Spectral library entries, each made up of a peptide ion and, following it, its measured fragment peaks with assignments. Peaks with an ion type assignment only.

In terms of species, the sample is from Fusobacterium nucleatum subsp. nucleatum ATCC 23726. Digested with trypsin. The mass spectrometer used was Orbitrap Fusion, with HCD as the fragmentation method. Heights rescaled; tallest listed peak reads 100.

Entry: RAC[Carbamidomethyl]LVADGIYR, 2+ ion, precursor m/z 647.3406
136.076=39 Y immonium, 157.109=7 y1-H2O, 158.093=10 y1-NH3, 175.119=50 y1, 211.119=8 b2-NH3, 274.122=3 internal C[Carbamidomethyl]L
321.157=30 y2-NH3, 338.183=3 y2, 371.150=4 b3-NH3, 473.263=4 a4, 484.235=3 b4-NH3, 491.263=4 y4-NH3
501.262=5 b4, 508.289=100 y4, 572.337=3 a5, 583.305=5 b5-NH3, 600.330=10 b5, 638.337=5 precursor-H2O²⁺
638.829=67 precursor-NH3²⁺, 643.370=3 a6, 654.343=3 b6-NH3, 671.368=6 b6, 694.354=10 y6, 769.368=19 b7-NH3
786.394=68 b7, 793.422=10 y7, 826.389=7 b8-NH3, 843.416=29 b8, 906.506=7 y8, 928.503=23 a9
939.474=4 b9-NH3, 956.499=20 b9, 1066.536=11 y9, 1091.567=12 a10, 1119.561=8 b10, 1137.573=15 y10
Match confidence: 99%

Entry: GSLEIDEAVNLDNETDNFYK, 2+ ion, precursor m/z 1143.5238
240.135=100 b3-H2O, 258.145=43 b3, 310.177=48 y2, 312.155=17 internal SLE-H2O, 316.114=44 internal DEA, 330.166=20 internal SLE
331.126=12 internal TDN, 340.151=16 internal EID-H2O, 343.161=10 internal NLD, 356.218=11 internal LEI, 358.161=19 internal EID, 359.193=31 a4
369.177=39 b4-H2O, 387.188=82 b4, 415.184=14 internal DEAV, 429.200=17 internal IDEA, 457.245=28 y3, 472.278=12 a5
478.194=14 internal TDNF, 482.262=14 b5-H2O, 500.272=11 b5, 571.289=65 y4, 597.290=15 b6-H2O, 686.316=38 y5
726.332=12 b7-H2O, 787.365=59 y6, 797.372=11 b8-H2O, 916.406=27 y7, 1013.425=11 y8-NH3, 1030.449=55 y8
1128.455=15 y9-NH3, 1145.476=57 y9, 1258.561=28 y10, 1355.580=22 y11-NH3, 1372.603=60 y11, 1471.673=31 y12
1542.709=21 y13, 1786.778=12 y15
Match confidence: 99%

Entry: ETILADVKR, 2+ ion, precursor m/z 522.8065
102.055=18 a1, 158.093=8 y1-NH3, 175.119=52 y1, 185.129=3 internal LA, 187.145=10 internal TI-CO, 197.129=5 internal TI-H2O
199.181=12 internal IL-CO, 203.103=12 a2, 213.087=35 b2-H2O, 215.139=12 internal TI, 227.176=6 internal IL, 231.098=19 b2
286.188=6 y2-NH3, 294.678=6 y5²⁺, 300.156=6 internal LAD, 303.215=6 y2, 326.172=24 b3-H2O, 344.183=6 b3
351.220=12 y6²⁺, 385.257=5 y3-NH3, 402.283=41 y3, 407.762=4 y7²⁺, 439.256=3 b4-H2O, 500.284=4 y4-NH3
513.802=4 precursor-H2O²⁺, 517.311=32 y4, 571.322=4 y5-NH3, 588.348=100 y5, 684.406=5 y6-NH3, 701.432=91 y6
814.516=28 y7
Match confidence: 99%

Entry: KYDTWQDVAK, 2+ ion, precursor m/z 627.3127
129.102=100 y1-H2O, 130.086=18 y1-NH3, 136.076=20 Y immonium, 147.113=33 y1, 159.092=12 W immonium, 200.140=13 y2-H2O
201.124=8 y2-NH3, 218.150=29 y2, 264.171=3 a2, 274.156=6 b2-H2O, 275.140=4 b2-NH3, 292.167=7 b2
317.219=14 y3, 343.162=4 internal QDV, 380.146=5 internal YDT, 385.151=6 internal DTW-H2O, 389.183=3 b3-H2O, 390.167=3 b3-NH3
403.162=4 internal DTW, 407.194=7 b3, 416.194=3 internal TWQ, 430.173=11 internal WQD, 432.246=14 y4, 490.231=3 b4-H2O
531.222=10 internal DTWQ, 543.280=5 y5-NH3, 560.306=9 y5, 666.326=3 a5, 694.322=4 b5, 746.386=9 y6
822.379=4 b6, 847.434=14 y7, 919.397=3 b7-H2O, 920.384=5 b7-NH3, 937.408=20 b7, 962.461=26 y8
1036.475=3 b8, 1107.515=3 b9, 1125.524=21 y9
Match confidence: 99%

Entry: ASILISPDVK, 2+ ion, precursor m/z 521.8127
129.102=49 y1-H2O, 130.086=36 y1-NH3, 131.082=12 a2, 141.066=8 b2-H2O, 147.113=67 y1, 159.077=18 b2
228.171=8 y2-H2O, 246.182=86 y2, 254.150=97 b3-H2O, 272.161=28 b3, 300.120=38 internal SPD, 312.156=39 internal PDV
314.208=12 internal SIL, 361.209=13 y3, 399.188=21 internal SPDV, 440.252=7 y4-H2O, 458.262=100 y4, 527.284=11 y5-H2O
545.294=86 y5, 658.378=76 y6, 771.463=55 y7
Match confidence: 99%